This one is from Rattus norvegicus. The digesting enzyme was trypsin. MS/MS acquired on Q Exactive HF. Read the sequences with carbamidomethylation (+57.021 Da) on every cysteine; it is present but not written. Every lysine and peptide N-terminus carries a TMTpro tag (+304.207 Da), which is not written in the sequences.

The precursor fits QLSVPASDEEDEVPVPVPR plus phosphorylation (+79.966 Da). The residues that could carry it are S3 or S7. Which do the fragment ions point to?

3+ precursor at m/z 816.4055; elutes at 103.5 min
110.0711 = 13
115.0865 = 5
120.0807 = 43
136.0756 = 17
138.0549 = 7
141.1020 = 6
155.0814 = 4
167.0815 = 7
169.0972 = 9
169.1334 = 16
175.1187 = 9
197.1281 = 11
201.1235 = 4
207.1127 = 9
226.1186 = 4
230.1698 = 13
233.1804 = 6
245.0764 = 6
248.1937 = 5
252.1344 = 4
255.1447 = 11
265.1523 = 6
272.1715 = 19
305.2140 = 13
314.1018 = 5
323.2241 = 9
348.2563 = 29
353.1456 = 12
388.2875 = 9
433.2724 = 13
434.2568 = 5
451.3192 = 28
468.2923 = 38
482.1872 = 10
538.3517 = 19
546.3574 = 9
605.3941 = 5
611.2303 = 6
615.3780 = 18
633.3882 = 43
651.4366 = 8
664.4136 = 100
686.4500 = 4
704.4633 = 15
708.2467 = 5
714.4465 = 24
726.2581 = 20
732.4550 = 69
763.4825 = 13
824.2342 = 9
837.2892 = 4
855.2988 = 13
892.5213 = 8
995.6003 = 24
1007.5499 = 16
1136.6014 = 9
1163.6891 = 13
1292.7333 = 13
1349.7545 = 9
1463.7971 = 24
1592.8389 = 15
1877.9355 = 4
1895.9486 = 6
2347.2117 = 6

The fragment evidence, b(3) at 633.3882 and b(4) at 732.4550, agrees with S7 but not with S3. The location is S7: QLSVPAS[Phospho]DEEDEVPVPVPR.

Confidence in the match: 99%
Peak labels:
175.12  y(1)
272.17  y(2)
468.29  y(4)
664.41  y(6)
763.48  y(7)
892.52  y(8)
1007.55  y(9)
1136.60  y(10)
433.27  b(1)
546.36  b(2)
633.39  b(3)
732.46  b(4)
255.14  y(2)-NH3
615.38  b(3)-H2O
714.45  b(4)-H2O
605.39  a(3)
704.46  a(4)
141.10  PA-CO internal
169.10  PA internal
169.13  VP-CO internal
197.13  VP internal
201.12  LS internal
245.08  DE internal
305.21  whole tag